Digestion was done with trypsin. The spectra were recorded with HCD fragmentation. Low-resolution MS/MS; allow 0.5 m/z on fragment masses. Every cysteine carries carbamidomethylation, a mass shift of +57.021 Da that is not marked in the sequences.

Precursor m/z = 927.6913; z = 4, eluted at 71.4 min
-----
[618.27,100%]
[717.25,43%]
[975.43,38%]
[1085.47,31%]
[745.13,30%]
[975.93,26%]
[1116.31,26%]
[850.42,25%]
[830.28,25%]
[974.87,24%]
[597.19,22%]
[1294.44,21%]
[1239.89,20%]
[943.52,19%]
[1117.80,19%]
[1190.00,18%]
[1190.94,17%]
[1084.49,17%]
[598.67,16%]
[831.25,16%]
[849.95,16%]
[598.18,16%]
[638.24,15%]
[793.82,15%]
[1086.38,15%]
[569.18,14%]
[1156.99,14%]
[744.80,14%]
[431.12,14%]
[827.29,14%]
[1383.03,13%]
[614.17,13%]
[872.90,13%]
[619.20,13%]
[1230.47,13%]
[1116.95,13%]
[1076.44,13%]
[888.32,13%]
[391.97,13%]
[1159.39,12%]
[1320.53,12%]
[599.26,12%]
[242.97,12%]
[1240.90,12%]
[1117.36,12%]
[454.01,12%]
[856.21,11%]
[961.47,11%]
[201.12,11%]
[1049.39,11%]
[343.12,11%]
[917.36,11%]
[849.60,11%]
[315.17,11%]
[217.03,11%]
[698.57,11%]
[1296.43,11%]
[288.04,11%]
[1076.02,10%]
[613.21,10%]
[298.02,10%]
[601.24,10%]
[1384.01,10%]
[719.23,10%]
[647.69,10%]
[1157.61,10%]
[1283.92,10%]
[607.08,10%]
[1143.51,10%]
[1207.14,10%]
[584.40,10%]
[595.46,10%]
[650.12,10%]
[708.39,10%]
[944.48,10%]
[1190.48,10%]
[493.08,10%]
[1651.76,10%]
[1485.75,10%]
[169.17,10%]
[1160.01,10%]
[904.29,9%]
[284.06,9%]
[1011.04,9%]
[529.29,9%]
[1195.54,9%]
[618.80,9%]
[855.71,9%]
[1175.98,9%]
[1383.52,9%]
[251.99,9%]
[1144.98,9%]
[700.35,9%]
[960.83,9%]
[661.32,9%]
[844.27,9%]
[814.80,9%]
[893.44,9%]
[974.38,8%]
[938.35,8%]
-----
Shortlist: {"GGNCAHPHHQVVPFHCLPGEFVSEALLVPEGCR": "99%"}
Monoisotopic mass: 3706.7344 Da
Precursor mass error: +0.5 ppm
Bonds covered: 13 of 32
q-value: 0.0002
Observed mass: 3706.736 Da
Ions assigned: 201.12: a3, 391.97: y3, 597.19: b6, 618.27: y5, 647.69: b12++, 717.25: y6, 830.28: y7, 943.52: y8, 944.48: y8 isotope, 975.43: b17++, 1085.47: y19++, 1143.51: y10, 1190.00: b21++, 1195.54: b11, 1230.47: y11, 1239.89: b22++, 1294.44: b12, 1383.03: b25++